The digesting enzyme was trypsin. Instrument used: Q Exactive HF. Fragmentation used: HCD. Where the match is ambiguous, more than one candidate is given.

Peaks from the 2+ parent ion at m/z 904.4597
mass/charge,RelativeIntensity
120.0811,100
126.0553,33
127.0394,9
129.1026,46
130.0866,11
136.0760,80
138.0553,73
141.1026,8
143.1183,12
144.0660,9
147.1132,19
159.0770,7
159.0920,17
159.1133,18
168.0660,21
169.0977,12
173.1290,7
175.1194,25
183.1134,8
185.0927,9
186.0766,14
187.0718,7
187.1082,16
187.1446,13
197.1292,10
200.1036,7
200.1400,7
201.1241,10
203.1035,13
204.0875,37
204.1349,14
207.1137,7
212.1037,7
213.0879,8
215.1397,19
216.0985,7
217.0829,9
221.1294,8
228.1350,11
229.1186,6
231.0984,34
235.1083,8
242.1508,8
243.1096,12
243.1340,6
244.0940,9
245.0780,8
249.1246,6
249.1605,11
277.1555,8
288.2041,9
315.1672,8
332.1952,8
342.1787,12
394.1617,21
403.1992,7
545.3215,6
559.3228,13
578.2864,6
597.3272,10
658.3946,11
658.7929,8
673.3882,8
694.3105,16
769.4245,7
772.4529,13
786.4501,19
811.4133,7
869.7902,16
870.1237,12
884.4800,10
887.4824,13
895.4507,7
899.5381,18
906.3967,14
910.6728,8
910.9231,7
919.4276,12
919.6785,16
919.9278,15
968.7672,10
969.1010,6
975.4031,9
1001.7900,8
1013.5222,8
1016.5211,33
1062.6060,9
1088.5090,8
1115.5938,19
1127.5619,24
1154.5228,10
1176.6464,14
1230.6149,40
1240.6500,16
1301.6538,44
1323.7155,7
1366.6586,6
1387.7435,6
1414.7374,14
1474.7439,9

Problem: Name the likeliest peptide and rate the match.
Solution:
- TEYLADVEDVQAWIR: 99%

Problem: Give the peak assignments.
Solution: 136.0760 -> immonium Y | 159.0920 -> immonium W | 175.1194 -> y(1) | 203.1035 -> a(2) | 213.0879 -> b(2)-18 | 231.0984 -> b(2) | 288.2041 -> y(2) | 394.1617 -> b(3) | 545.3215 -> y(4) | 578.2864 -> b(5) | 772.4529 -> y(6) | 887.4824 -> y(7) | 895.4507 -> precursor-18(2+) | 1016.5211 -> y(8) | 1115.5938 -> y(9) | 1230.6149 -> y(10) | 1301.6538 -> y(11) | 1414.7374 -> y(12)

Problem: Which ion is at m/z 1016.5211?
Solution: m/z 1016.5211 is y(8): the last 8 residues (EDVQAWIR), charge 1+.

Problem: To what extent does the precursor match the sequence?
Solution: With a calculated m/z of 904.4467, the error comes to +14.4 ppm.